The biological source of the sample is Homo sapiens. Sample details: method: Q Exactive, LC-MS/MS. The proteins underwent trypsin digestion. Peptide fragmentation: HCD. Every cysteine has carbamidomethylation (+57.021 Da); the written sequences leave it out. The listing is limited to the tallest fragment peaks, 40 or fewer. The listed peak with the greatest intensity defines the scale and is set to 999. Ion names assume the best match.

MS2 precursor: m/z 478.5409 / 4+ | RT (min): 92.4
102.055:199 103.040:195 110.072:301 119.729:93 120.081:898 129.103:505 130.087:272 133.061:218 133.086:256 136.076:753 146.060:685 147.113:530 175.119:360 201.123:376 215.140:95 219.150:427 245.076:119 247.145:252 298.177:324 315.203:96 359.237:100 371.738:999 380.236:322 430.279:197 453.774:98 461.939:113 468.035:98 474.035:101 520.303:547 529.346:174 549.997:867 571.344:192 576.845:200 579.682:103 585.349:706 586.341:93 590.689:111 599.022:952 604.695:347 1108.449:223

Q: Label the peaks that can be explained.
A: 175.119 (y1) | 359.237 (y3) | 430.279 (y4) | 529.346 (y5) | 371.738 (y7(2+)) | 520.303 (y10(2+)) | 576.845 (y11(2+)) | 604.695 (y16(3+)) | 453.774 (y16(4+)) | 247.145 (b2) | 380.236 (b6(2+)) | 585.349 (b10(2+)) | 579.682 (b16(3+)) | 586.341 (b5-NH3) | 219.150 (a2) | 474.035 (precursor-H2O(4+)) | 201.123 (internal VT) | 102.055 (E immonium) | 120.081 (F immonium)

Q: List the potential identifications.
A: VFVTRRIPAEGRVALAR
Confidence in the match: confident, 99%